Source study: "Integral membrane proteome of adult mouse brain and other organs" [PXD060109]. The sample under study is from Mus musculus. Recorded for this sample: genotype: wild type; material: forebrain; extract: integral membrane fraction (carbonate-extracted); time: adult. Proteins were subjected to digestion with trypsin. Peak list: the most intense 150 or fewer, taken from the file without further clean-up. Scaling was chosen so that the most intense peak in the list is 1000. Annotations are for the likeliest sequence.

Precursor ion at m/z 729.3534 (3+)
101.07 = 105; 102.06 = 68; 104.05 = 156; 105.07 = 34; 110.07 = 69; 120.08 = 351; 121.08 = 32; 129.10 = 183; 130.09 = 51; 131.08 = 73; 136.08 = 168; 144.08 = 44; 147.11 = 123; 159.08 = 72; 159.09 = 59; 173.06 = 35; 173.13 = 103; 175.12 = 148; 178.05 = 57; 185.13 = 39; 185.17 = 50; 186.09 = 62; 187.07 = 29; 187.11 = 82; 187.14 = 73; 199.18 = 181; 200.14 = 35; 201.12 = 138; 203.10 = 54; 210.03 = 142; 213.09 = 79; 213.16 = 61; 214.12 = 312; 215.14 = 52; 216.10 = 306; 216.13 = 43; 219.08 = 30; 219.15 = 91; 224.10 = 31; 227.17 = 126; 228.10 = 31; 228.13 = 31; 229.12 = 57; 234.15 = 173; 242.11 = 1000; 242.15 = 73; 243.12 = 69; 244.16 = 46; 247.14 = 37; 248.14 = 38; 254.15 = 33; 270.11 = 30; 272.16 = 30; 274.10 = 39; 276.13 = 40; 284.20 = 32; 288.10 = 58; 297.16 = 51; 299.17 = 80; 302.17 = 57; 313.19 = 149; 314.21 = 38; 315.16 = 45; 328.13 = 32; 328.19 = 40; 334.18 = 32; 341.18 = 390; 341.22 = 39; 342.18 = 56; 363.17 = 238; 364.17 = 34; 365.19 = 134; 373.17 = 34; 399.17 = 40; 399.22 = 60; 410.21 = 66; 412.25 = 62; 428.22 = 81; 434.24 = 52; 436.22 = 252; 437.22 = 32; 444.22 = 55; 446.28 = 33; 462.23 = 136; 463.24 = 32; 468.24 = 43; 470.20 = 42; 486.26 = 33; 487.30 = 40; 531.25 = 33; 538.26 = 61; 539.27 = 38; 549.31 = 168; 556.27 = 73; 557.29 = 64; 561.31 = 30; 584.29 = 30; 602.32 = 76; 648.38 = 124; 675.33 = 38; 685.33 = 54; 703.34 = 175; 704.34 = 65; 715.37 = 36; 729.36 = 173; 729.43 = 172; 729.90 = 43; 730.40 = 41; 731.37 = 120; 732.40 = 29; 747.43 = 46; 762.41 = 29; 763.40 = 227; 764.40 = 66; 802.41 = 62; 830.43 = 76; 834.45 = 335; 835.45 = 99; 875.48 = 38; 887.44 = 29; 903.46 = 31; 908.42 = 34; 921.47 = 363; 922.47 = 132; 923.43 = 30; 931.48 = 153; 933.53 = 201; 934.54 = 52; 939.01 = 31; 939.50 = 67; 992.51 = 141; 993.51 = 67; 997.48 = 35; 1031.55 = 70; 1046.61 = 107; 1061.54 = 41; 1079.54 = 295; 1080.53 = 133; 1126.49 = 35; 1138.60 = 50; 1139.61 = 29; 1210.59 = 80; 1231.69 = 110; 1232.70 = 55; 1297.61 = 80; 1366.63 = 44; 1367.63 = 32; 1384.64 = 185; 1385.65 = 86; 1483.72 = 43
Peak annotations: 147.11 y1; 234.15 y2; 365.19 y3; 436.22 y4; 549.31 y5; 648.38 y6; 763.40 y7; 834.45 y8; 921.47 y9; 992.51 y10; 1079.54 y11; 1210.59 y12; 1297.61 y13; 1384.64 y14; 1483.72 y15; 923.43 y18 2+; 242.11 b2; 341.18 b3; 428.22 b4; 556.27 b5; 703.34 b6; 802.41 b7; 129.10 y1-H2O; 130.09 y1-NH3; 216.13 y2-H2O; 903.46 y9-H2O; 1061.54 y11-H2O; 1366.63 y14-H2O; 224.10 b2-H2O; 410.21 b4-H2O; 538.26 b5-H2O; 685.33 b6-H2O; 214.12 a2; 313.19 a3; 131.08 SA-CO internal; 159.08 SA internal; 185.13 LA internal; 185.17 VL-CO internal; 187.07 AD internal; 187.11 VS internal; 213.16 VL internal; 216.10 SQ internal; 219.08 SM internal; 219.15 FV-CO internal; 247.14 FV internal; 248.14 QF-CO internal; 274.10 SAD internal; 276.13 QF internal; 284.20 VLA internal; 297.16 VSQ-H2O internal; 315.16 VSQ internal; 328.19 DVL internal; 334.18 FVS internal; 363.17 SQF internal; 373.17 SADV internal; 399.22 ADVL internal; 462.23 VSQF internal; 101.07 imm. Q; 104.05 imm. M; 120.08 imm. F; 121.08 imm. F iso1; 243.12 b2 iso1; 364.17 SQF internal iso1; 437.22 y4 iso1; 463.24 VSQF internal iso1; 764.40 y7 iso1; 835.45 y8 iso1; 922.47 y9 iso1; 993.51 y10 iso1; 1367.63 y14-H2O iso1; 1385.65 y14 iso1
Possible identities:
#1 [Formyl]-NVVSQFVSSMSASADVLAMSK	0.85
PTMs: formylation on the N-terminus
Matched intensity: 62%
Backbone bonds with an ion: 19 of 20
Protein: Cytochrome b-c1 complex subunit Rieske, mitochondrial (Uqcrfs1, Q9CR68)
Observed mass: 2185.038 Da